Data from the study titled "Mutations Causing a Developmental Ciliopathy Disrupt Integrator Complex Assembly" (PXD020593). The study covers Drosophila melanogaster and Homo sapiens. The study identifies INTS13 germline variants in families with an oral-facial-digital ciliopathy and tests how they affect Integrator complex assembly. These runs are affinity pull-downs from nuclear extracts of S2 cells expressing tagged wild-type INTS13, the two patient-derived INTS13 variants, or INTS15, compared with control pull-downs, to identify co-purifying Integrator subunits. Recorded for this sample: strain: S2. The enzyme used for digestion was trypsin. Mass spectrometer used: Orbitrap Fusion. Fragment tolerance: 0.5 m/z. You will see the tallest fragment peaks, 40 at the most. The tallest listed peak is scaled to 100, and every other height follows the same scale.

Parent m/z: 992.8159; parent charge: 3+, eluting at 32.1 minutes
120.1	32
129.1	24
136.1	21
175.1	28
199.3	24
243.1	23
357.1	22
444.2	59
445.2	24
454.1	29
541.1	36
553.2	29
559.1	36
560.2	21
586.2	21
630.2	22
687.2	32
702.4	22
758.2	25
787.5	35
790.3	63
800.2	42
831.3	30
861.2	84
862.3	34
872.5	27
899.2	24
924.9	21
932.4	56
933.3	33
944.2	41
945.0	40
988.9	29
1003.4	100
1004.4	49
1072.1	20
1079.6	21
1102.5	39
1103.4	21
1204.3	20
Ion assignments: 175.1 y1, 444.2 y4, 559.1 y5, 630.2 y6, 790.3 y7, 861.2 y8, 932.4 y9, 1003.4 y10, 1102.5 y11, 787.5 y16^2, 831.3 y17^2, 243.1 b2, 687.2 b6, 800.2 b7, 702.4 b13^2, 445.2 y4+i, 862.3 y8+i, 933.3 y9+i, 1004.4 y10+i, 1103.4 y11+i
Call: IEEDSLITC[Carbamidomethyl]AALSPDGTTVAAAC[Carbamidomethyl]ADGLVR, 99%
Chemical formula: C123H206N34O47S2; Error: +1.4 ppm; Explained intensity: 61%; Measured neutral mass: 2975.426 Da; Residues the ladder does not order: I1-E2, E3-L6, T8-L12, P14-T18, G26-V28